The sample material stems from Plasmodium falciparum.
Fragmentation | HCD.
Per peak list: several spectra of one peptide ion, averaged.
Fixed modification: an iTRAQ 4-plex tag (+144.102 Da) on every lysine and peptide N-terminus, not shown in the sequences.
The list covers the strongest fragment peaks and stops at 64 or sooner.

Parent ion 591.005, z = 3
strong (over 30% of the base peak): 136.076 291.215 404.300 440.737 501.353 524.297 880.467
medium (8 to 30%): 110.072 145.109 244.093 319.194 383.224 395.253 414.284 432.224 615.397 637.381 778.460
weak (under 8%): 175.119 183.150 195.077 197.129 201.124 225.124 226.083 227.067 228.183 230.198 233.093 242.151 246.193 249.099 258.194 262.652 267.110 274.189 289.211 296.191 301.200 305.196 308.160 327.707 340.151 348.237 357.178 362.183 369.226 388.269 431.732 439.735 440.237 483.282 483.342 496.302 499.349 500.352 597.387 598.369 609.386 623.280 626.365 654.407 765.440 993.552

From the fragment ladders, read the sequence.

The precursor has m/z 591.005 and charge 3+, which gives a neutral mass of 1769.993 Da.

Here is the y series, read from the C-terminus and starting from water plus a proton (19.018):
y1 291.215: +272.197 = K(+144.10)
y2 404.300: +113.085 = L/I
y3 501.353: +97.053 = P
y4 615.397: +114.044 = N
y5 778.460: +163.063 = Y
Step from the last y ion to MH+: 992.54 = residues not identified by this step

b ladder (N-terminus first), start = proton (1.007):
b1 258.194: +257.187 = L/I with the terminal +144.10
b2 395.253: +137.059 = H
b3 524.297: +129.044 = E
b4 637.381: +113.084 = L/I
b5 765.440: +128.059 = Q
b6 880.467: +115.027 = D
b7 993.552: +113.085 = L/I

Sequence matched: IHELQDIYNPIK (theoretical mass 1769.992 Da). Note that the steps do not separate L from I.

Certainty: confident
Peaks accounted for: 110.07 is immonium H; 136.08 is immonium Y; 145.11 is cleaved tag; 230.20 is a1+; 242.15 is int LQ; 244.09 is int QD; 249.10 is int HE-H2O; 258.19 is b1+; 262.65 is b3++; 267.11 is int HE; 274.19 is y1-NH3+; 291.22 is y1+; 319.19 is b4++; 357.18 is int LQD; 383.22 is b5++; 395.25 is b2+; 404.30 is y2+; 431.73 is b6-H2O++; 432.22 is b6-NH3++; 440.74 is b6++; 483.34 is y3-H2O+; 496.30 is a3+; 501.35 is y3+; 524.30 is b3+; 597.39 is y4-H2O+; 598.37 is y4-NH3+; 609.39 is a4+; 615.40 is y4+; 637.38 is b4+; 765.44 is b5+; 778.46 is y5+; 880.47 is b6+; 993.55 is b7+